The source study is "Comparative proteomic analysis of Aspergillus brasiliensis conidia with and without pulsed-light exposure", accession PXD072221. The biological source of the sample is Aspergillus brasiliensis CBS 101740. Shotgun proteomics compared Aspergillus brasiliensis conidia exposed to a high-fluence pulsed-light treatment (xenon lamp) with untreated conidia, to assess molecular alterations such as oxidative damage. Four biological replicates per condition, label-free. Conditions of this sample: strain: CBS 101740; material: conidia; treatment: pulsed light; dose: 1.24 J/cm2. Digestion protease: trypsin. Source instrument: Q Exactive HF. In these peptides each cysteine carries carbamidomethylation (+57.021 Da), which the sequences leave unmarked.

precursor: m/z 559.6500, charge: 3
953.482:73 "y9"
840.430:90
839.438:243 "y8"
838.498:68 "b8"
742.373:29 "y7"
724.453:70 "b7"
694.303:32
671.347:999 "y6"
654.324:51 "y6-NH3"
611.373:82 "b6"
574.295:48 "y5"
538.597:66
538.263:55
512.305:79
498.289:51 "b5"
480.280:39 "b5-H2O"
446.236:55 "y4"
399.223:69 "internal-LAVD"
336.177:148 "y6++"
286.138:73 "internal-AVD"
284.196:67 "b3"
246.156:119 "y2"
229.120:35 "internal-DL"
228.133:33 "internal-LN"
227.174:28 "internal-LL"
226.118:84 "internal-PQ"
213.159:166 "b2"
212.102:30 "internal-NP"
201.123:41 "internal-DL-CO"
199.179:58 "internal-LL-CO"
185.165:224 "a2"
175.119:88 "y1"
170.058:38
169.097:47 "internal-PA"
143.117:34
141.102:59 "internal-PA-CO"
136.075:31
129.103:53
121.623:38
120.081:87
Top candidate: VLAVDLLNPAPQAEAR
Estimated confidence: 99%
Formula: C74H125N21O23
Mass error: +1.5 ppm
Matched intensity: 84%
Bond coverage: 12 of 15
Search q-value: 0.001
Protein: 40S ribosomal protein S27 (ASPBRDRAFT_191493, A0A1L9V2T0)
Location: 398-413
Organism: Aspergillus brasiliensis
Neutral mass: 1675.928 Da
Termini: one end was not made by the enzyme